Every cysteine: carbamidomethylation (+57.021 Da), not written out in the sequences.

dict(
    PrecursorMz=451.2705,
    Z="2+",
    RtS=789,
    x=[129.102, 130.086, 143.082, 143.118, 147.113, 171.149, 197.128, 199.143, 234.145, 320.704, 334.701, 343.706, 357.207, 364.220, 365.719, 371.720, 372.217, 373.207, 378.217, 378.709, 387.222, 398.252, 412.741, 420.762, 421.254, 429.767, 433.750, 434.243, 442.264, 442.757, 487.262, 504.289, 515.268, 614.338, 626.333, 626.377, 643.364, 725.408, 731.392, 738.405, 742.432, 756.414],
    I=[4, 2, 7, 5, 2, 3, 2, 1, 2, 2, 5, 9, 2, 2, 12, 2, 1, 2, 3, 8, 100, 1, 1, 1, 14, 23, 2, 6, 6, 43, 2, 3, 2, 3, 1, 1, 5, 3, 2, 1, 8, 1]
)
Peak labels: y1-18 129.10; y1-17 130.09; b1 143.08; y1 147.11; y2 234.15; b5(2+) 334.70; y6-17(2+) 371.72; b6(2+) 378.22; b3 398.25; prec-18(2+) 442.26; prec-17(2+) 442.76; y4-17 487.26; y4 504.29; y5-17 643.36; b6-17 738.41; y6-17 742.43
Peptide candidates:
#1 (+43.01)-VVRNRSK: fairly confident, 90%
Formula: C36H68N16O11
Monoisotopic mass: 900.5253 Da
Precursor mass error: +1.2 ppm
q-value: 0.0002
Observed mass: 900.526 Da
Order not shown by the fragments: V2-R3, N4-R5

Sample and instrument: In terms of species, the sample is from Trichoplusia ni. Sample details: strain: High Five cells; material: purified recombinant human UBR4/KCMF1/CALM1 complex with copurified insect proteins; extract: HisTrap affinity and size-exclusion purification. The peptides result from digestion with trypsin. Instrument used: Orbitrap Exploris 480. Fragmentation used: HCD.